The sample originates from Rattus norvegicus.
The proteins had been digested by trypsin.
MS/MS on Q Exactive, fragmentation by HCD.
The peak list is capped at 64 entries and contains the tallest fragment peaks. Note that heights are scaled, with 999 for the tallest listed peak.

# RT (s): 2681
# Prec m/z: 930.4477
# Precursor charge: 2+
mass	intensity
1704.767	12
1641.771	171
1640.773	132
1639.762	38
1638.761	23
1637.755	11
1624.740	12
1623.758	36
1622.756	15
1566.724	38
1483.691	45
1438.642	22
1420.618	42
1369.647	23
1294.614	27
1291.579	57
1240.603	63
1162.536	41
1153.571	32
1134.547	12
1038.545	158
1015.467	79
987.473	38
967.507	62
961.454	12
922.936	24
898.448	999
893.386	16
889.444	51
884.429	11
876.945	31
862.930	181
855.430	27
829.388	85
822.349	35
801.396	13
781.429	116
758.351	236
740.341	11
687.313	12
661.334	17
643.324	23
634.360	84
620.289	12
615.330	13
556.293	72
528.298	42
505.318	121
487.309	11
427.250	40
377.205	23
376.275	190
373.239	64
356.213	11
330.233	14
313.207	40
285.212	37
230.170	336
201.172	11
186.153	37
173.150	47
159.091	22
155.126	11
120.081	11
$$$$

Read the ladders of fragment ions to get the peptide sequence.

The 2+ precursor at m/z 930.4477 corresponds to a neutral mass of 1858.881 Da.

y series, C-terminal residue first, counted from water plus a proton (19.018):
y1 376.275: +357.257 = K(+229.16)
y2 505.318: +129.043 = E
y3 634.360: +129.042 = E
y4 781.429: +147.069 = F
y5 967.507: +186.078 = W
y6 1038.545: +71.038 = A
y7 1153.571: +115.026 = D
y8 1240.603: +87.032 = S
y9 1369.647: +129.044 = E
y10 1483.691: +114.044 = N
Step from the final y ion to the whole peptide (MH+): 376.20 = M(+15.99) with the terminal +229.16

Start at 1.007 (a proton) and follow the b series from the N-terminus:
b1 377.205: +376.198 = M(+15.99) with the terminal +229.16
b3 620.289: +243.084 = a gap (could be D + Q, or E + N, or G + W, in either order)
b5 822.349: +202.060 = a gap (could be A + M, or D + S, in either order)
b6 893.386: +71.037 = A

So the match is [+229.1629]-M[+15.9949]NESDAWFEEK[+229.1629], and its mass works out to 1858.881 Da.

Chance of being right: 0.99
Peaks accounted for:
- imm(F), 120.08
- imm(W), 159.09
- tag ion, 230.17
- y1, 376.28
- b1, 377.21
- b2-CH4SO, 427.25
- y2-H2O, 487.31
- y2, 505.32
- b3-CH4SO, 556.29
- b3, 620.29
- y3, 634.36
- b4-CH4SO, 643.32
- b5-CH4SO, 758.35
- y4, 781.43
- b5, 822.35
- b6-CH4SO, 829.39
- b6, 893.39
- parent-CH4SO(2+), 898.45
- y5, 967.51
- b7-CH4SO, 1015.47
- y6, 1038.55
- y7, 1153.57
- b8-CH4SO, 1162.54
- y8, 1240.60
- b9-CH4SO, 1291.58
- y9, 1369.65
- b10-CH4SO, 1420.62
- y10, 1483.69